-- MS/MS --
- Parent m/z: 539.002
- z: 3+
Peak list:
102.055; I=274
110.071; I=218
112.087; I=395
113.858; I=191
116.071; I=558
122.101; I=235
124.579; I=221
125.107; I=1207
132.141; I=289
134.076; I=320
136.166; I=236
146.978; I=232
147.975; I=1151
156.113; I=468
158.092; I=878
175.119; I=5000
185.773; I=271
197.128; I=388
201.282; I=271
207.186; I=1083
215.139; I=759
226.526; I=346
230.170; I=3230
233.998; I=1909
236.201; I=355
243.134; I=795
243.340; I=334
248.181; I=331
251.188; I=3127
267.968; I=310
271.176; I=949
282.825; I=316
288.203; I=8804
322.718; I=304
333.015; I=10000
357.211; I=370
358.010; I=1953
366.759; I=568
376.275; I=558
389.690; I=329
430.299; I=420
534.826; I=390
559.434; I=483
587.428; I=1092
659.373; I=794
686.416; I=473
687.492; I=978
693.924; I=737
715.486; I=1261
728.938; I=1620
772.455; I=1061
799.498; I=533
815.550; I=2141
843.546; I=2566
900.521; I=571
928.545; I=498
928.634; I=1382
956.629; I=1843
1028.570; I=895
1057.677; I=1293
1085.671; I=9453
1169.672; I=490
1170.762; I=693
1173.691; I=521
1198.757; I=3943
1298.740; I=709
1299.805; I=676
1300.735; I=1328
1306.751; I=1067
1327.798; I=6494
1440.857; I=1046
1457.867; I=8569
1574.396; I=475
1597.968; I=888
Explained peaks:
175.119 y1
288.203 y2
659.373 y5
772.455 y6
900.521 y7
1028.570 y8
587.428 b1
715.486 b2
843.546 b3
956.629 b4
1085.671 b5
1198.757 b6
1327.798 b7
158.092 y1-NH3
271.176 y2-NH3
534.826 b5-NH3^2+
559.434 a1
687.492 a2
815.550 a3
928.634 a4
1057.677 a5
1170.762 a6
1299.805 a7
215.139 int. LE-CO
243.134 int. LE
102.055 imm E
112.087 imm R-NH3
230.170 tag ion
Best candidate: [+229.1629]-K[+229.1629]QQLEIELR (prob. 99%)
PTMs: a TMT 6/10/11-plex tag on the N-terminus and a TMT 6/10/11-plex tag on K1
Cleavages seen: 8 of 8
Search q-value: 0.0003
Organism: Canis lupus
Order not shown by the fragments: none

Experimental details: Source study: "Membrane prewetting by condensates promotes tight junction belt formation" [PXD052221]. Origin (species): Canis lupus familiaris. Sample details: strain: MDCK-II. The protease here was trypsin. What were the spectra measured on? Orbitrap Fusion Lumos.